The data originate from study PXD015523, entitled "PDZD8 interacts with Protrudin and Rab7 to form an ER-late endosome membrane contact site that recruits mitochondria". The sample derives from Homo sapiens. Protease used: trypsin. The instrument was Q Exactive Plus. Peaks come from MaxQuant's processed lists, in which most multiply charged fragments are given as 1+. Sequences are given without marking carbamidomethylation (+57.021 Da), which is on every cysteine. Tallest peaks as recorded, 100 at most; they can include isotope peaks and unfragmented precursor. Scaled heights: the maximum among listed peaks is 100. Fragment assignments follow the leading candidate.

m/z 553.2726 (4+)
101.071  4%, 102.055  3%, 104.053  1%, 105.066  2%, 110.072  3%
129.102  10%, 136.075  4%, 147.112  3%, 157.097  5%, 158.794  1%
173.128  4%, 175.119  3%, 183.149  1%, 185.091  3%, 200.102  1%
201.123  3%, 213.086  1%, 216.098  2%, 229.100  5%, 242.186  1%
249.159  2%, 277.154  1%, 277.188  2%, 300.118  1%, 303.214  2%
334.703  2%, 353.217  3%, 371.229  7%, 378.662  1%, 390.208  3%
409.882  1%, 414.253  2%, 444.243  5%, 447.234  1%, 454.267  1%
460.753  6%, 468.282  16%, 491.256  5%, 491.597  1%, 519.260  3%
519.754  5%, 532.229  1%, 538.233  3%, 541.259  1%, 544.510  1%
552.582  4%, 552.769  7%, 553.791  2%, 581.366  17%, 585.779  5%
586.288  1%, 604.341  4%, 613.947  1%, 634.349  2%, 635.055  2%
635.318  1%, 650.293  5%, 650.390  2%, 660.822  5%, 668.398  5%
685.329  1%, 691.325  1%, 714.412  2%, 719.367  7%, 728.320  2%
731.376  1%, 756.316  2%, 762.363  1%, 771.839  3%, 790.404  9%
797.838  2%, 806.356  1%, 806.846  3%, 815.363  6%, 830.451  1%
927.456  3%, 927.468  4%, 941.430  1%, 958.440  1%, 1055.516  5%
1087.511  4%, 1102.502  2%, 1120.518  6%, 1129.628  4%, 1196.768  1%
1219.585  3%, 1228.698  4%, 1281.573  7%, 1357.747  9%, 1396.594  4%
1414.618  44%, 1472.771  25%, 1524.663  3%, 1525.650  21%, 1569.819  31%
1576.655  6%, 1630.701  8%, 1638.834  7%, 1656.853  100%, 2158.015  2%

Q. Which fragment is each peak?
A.
- 175.12: y1
- 390.21: y3
- 491.26: y4
- 604.34: y5
- 719.37: y6
- 790.40: y7
- 927.47: y8
- 1055.52: y9
- 585.78: y10^2
- 650.29: y11^2
- 1414.62: y12
- 771.84: y13^2
- 815.36: y14^2
- 613.95: y16^3
- 242.19: b2
- 371.23: b3
- 468.28: b4
- 581.37: b5
- 668.40: b6
- 334.70: b6^2
- 519.26: y9-H2O^2
- 519.75: y9-NH3^2
- 1281.57: y11-H2O
- 1524.66: y13-H2O
- 1525.65: y13-NH3
- 806.36: y14-H2O^2
- 806.85: y14-NH3^2
- 353.22: b3-H2O
- 650.39: b6-H2O
- 541.26: int PLSQD
- 101.07: Q immonium
- 102.06: E immonium
- 110.07: H immonium

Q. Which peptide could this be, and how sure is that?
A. KLEPLSQDEDQHADLTQSR, 0.99

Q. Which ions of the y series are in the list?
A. y1, y3, y4, y5, y6, y7, y8, y9, y10, y11, y12, y13, y14 and y16.